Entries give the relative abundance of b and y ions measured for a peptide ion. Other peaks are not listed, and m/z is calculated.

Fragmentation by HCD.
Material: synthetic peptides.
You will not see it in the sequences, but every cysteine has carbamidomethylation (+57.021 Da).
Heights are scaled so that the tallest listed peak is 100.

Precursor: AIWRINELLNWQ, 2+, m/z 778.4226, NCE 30
147.076 : 30 <y1>
185.128 : 6 <b2>
333.156 : 48 <y2>
442.243 : 7 <b7(2+)>
447.199 : 11 <y3>
498.785 : 7 <b8(2+)>
527.309 : 11 <b4>
555.327 : 4 <b9(2+)>
560.283 : 6 <y4>
640.393 : 7 <b5>
705.388 : 28 <b11(2+)>
754.436 : 14 <b6>
883.478 : 50 <b7>
996.562 : 50 <b8>
1109.647 : 57 <b9>
1223.690 : 100 <b10>
1409.769 : 18 <b11>

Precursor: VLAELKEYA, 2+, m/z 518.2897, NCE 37
213.160 : 100 <b2>
253.118 : 12 <y2>
284.197 : 13 <b3>
382.161 : 5 <y3>
413.239 : 7 <b4>
510.256 : 57 <y4>
526.324 : 2 <b5>
623.340 : 31 <y5>
752.383 : 13 <y6>
783.461 : 7 <b7>
823.420 : 29 <y7>
936.504 : 5 <y8>

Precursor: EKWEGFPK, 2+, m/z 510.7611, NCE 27
147.113 : 9 <y1>
244.166 : 59 <y2>
258.145 : 5 <b2>
382.192 : 2 <y6(2+)>
391.234 : 4 <y3>
444.224 : 9 <b3>
446.240 : 24 <y7(2+)>
448.255 : 31 <y4>
573.267 : 4 <b4>
577.298 : 27 <y5>
763.377 : 100 <y6>
777.357 : 8 <b6>
874.409 : 3 <b7>

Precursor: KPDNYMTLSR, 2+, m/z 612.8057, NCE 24
175.119 : 10 <y1>
226.155 : 38 <b2>
262.151 : 4 <y2>
341.182 : 25 <b3>
476.283 : 5 <y4>
500.232 : 5 <y8(2+)>
548.758 : 81 <y9(2+)>
607.323 : 20 <y5>
770.387 : 11 <y6>
884.429 : 44 <y7>
963.460 : 4 <b8>
999.456 : 64 <y8>
1050.492 : 4 <b9>
1096.509 : 100 <y9>